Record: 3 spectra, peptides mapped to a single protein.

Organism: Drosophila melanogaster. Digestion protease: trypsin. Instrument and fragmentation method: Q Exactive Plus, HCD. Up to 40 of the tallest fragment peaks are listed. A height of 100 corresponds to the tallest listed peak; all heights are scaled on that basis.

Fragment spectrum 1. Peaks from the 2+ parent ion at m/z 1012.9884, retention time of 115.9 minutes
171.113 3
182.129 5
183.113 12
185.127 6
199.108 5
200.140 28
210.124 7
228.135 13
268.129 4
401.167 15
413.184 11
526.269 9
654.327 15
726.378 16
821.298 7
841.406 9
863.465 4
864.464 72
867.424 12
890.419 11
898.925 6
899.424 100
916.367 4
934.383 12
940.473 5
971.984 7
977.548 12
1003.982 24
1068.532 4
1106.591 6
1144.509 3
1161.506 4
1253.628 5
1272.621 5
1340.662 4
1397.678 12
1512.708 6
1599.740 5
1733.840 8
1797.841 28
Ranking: {"QVPTSDGSM(+15.99)ELPIQIC(+125.05)R(+10.01)": 0.99}
Explained peaks: [(171.113, "int. PT-CO"), (185.127, "y1+"), (199.108, "int. PT"), (200.140, "a2+"), (210.124, "b2-H2O+"), (228.135, "b2+"), (401.167, "int. PTSD"), (413.184, "y2+"), (526.269, "y3+"), (654.327, "y4+"), (864.464, "y6+"), (867.424, "y15-CH4SO++"), (890.419, "y15-H2O++"), (899.424, "y15++"), (977.548, "y7+"), (1003.982, "prec-H2O++"), (1106.591, "y8+"), (1161.506, "b11+"), (1253.628, "y9+"), (1340.662, "y10+"), (1397.678, "y11+"), (1512.708, "y12+"), (1599.740, "y13+"), (1733.840, "y15-CH4SO+"), (1797.841, "y15+")]

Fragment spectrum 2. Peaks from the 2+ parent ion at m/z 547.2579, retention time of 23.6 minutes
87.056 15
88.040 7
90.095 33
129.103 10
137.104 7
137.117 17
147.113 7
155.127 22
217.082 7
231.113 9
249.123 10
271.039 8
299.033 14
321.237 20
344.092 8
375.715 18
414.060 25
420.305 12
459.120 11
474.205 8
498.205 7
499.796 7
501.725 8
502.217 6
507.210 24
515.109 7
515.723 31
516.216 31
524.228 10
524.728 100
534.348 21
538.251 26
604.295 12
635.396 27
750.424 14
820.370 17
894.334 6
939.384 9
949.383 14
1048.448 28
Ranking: {"C(+125.05)DDTNVR(+10.01)K(+8.01)": 0.99}
Explained peaks: [(87.056, "immonium N"), (88.040, "immonium D"), (137.117, "y1-H2O+"), (155.127, "y1+"), (321.237, "y2+"), (344.092, "b2+"), (375.715, "y6++"), (420.305, "y3+"), (459.120, "b3+"), (534.348, "y4+"), (538.251, "prec-H2O++"), (635.396, "y5+"), (750.424, "y6+"), (939.384, "b7+")]

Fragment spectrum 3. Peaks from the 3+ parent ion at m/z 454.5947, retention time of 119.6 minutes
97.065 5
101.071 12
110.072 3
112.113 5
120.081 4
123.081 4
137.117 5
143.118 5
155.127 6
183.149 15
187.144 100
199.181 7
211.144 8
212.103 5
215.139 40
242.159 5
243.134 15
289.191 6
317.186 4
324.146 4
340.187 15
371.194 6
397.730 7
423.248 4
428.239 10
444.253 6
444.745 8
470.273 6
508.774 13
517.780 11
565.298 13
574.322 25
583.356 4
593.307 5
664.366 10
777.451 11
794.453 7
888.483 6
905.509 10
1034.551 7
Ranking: {"TLIEQLVHWSK(+8.01)": 0.99}
Explained peaks: [(101.071, "immonium Q"), (110.072, "immonium H"), (137.117, "y1-H2O+"), (155.127, "y1+"), (187.144, "a2+"), (215.139, "b2+"), (242.159, "y2+"), (243.134, "int. IE"), (324.146, "int. HW"), (371.194, "int. IEQ"), (428.239, "y3+"), (444.253, "y7-H2O++"), (444.745, "y7-NH3++"), (508.774, "y8-H2O++"), (517.780, "y8++"), (565.298, "y4+"), (574.322, "y9++"), (664.366, "y5+"), (777.451, "y6+"), (888.483, "y7-NH3+"), (905.509, "y7+"), (1034.551, "y8+")]

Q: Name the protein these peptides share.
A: GTPase-GDP dissociation stimulator vimar (vimar, A1Z6S7).

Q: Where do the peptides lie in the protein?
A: CDDTNVRK (54-61), QVPTSDGSMELPIQICR (95-111), TLIEQLVHWSK (446-456).

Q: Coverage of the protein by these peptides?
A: They account for 36 of the protein's 635 residues (6%).